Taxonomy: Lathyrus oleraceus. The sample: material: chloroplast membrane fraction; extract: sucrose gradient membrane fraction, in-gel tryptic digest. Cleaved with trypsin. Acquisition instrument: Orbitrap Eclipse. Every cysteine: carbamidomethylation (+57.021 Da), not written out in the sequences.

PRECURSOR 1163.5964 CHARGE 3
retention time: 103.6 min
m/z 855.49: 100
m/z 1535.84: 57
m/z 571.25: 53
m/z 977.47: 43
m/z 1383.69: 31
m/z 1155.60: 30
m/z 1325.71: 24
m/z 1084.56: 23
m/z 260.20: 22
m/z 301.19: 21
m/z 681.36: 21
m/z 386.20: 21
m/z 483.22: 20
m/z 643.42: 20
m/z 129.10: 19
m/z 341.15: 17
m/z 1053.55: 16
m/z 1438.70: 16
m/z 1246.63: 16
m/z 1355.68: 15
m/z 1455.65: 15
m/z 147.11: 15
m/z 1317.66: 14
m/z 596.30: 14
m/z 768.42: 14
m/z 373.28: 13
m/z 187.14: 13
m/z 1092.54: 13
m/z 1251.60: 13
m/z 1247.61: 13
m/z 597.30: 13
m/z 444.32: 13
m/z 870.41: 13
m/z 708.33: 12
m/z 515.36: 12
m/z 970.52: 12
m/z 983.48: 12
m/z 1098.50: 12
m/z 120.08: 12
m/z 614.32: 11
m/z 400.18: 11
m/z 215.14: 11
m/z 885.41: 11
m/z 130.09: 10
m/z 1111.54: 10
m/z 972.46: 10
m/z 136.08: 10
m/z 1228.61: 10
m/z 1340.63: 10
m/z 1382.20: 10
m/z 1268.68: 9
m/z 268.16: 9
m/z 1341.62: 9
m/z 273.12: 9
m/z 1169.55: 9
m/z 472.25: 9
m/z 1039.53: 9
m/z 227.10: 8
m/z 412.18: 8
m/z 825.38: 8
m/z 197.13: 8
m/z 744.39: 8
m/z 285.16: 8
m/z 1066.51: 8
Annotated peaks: 147.11 y1 | 260.20 y2 | 373.28 y3 | 187.14 y3^2 | 444.32 y4 | 515.36 y5 | 643.42 y6 | 855.49 y8 | 970.52 y9 | 1084.56 y10 | 1155.60 y11 | 1268.68 y12 | 1325.71 y13 | 1535.84 y15 | 768.42 y15^2 | 1053.55 y21^2 | 215.14 b2 | 386.20 b4 | 614.32 b6 | 1246.63 b11 | 1383.69 b12 | 977.47 b18^2 | 1317.66 b25^2 | 129.10 y1-18 | 130.09 y1-17 | 197.13 b2-18 | 596.30 b6-18 | 1228.61 b11-18 | 1251.60 b24-17^2 | 301.19 a3 | 268.16 int. PLG | 273.12 int. TNG | 285.16 int. NGL | 341.15 int. PDQ | 400.18 int. NGLD | 412.18 int. PDQA | 483.22 int. PDQAA | 571.25 int. PGGPFD | 120.08 F immonium
Candidate sequences:
* ITNGLDLEDKFHPGGPFDPLGLANDPDQAAILK	0.99
Mods: none | Formula: C157H242N40O50 | Theoretical neutral mass: 3487.7623 Da | Precursor mass error: +1.4 ppm | Intensity explained: 73% | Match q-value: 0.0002 | Protein's organism: Pisum sativum | Observed mass: 3487.767 Da | Residues whose order the peaks leave open: I1-T2, N3-G4, L5-D6, L7-F11, P13-D18, P19-L20, P26-D27